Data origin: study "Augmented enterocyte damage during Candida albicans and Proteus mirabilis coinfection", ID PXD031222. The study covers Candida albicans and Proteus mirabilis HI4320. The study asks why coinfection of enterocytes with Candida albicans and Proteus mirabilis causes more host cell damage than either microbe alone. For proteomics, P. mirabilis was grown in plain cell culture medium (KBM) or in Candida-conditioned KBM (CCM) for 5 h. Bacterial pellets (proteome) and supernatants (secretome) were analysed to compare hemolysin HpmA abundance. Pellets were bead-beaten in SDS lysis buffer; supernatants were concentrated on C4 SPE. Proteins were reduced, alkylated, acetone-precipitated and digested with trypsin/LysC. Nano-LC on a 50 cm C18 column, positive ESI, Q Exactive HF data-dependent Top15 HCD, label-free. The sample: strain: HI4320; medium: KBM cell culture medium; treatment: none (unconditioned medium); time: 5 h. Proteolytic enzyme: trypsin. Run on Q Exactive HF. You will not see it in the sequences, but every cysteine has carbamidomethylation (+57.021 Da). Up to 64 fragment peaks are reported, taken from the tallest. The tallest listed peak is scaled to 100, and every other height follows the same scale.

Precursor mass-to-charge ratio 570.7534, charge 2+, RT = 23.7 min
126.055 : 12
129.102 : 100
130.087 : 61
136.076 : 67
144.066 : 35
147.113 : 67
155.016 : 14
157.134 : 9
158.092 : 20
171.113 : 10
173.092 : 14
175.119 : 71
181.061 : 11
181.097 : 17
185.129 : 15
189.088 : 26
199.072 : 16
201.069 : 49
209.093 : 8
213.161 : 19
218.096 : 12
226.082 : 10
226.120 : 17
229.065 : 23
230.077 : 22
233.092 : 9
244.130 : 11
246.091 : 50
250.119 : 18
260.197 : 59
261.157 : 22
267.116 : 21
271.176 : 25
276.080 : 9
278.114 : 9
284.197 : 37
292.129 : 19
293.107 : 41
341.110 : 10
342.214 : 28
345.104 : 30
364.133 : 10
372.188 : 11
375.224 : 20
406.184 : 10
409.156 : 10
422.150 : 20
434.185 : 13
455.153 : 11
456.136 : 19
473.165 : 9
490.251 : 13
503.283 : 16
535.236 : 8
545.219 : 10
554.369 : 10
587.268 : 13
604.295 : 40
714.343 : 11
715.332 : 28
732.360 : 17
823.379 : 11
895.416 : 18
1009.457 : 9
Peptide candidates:
1) MNYQNDDLK (99%)
Chemical formula: C47H73N13O18S
Theoretical neutral mass: 1139.4917 Da
Mass error: +0.5 ppm
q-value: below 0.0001
From protein: Phospho-2-dehydro-3-deoxyheptonate aldolase (aroG, B4ESS9)
Position in protein: 1-9
Species: Proteus mirabilis
Precursor neutral mass: 1139.492 Da
Assigned peaks: 129.10 y1-H2O; 130.09 y1-NH3; 136.08 imm. Y; 147.11 y1; 218.10 a2; 229.07 b2-NH3; 246.09 b2; 260.20 y2; 345.10 int(NDD); 375.22 y3; 409.16 b3; 473.17 int(QNDD); 490.25 y4; 587.27 y5-NH3; 604.30 y5; 714.34 y6-H2O; 715.33 y6-NH3; 732.36 y6; 895.42 y7; 1009.46 y8